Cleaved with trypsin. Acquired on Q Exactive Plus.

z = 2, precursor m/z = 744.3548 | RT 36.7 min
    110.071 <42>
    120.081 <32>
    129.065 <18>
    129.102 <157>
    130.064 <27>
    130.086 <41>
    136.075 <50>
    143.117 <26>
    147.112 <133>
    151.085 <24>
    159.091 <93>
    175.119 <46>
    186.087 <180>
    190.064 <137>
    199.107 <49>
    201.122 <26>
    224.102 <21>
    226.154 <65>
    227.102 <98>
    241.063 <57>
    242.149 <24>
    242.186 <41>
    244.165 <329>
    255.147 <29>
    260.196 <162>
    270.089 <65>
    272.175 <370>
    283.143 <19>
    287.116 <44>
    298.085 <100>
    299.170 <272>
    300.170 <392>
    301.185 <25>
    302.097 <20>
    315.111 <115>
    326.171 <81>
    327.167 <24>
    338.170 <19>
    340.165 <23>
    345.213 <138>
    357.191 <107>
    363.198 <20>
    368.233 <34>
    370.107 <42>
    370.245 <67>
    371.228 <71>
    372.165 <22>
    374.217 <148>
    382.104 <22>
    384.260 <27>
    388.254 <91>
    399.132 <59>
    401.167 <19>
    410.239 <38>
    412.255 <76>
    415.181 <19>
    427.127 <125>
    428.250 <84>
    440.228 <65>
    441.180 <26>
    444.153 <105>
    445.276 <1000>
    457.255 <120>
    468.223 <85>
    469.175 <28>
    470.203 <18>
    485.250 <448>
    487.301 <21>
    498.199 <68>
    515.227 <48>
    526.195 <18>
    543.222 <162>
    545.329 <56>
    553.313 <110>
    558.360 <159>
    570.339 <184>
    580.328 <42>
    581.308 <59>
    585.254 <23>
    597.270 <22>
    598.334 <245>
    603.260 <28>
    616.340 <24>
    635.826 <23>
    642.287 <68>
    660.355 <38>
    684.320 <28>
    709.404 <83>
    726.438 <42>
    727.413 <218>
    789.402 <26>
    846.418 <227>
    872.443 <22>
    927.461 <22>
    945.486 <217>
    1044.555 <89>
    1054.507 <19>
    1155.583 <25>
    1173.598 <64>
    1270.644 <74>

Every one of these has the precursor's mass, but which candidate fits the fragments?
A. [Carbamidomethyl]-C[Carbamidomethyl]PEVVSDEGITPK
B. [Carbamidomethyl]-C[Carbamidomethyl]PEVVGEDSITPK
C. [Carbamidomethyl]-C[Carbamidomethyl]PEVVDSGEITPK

Answer: B ([Carbamidomethyl]-C[Carbamidomethyl]PEVVGEDSITPK).

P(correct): 90%
Marked peaks: y1 (147.11) | y2 (244.17) | y3 (345.21) | y5 (545.33) | y6 (660.36) | y7 (789.40) | y8 (846.42) | y9 (945.49) | y10 (1044.56) | y11 (1173.60) | y12 (1270.64) | y12^2+ (635.83) | b2 (315.11) | b3 (444.15) | b4 (543.22) | b5 (642.29) | y1-H2O (129.10) | y1-NH3 (130.09) | y2-H2O (226.15) | y11-H2O (1155.58) | a1 (190.06) | a2 (287.12) | a4 (515.23) | GED internal (302.10) | PEV internal (326.17) | VGED internal (401.17)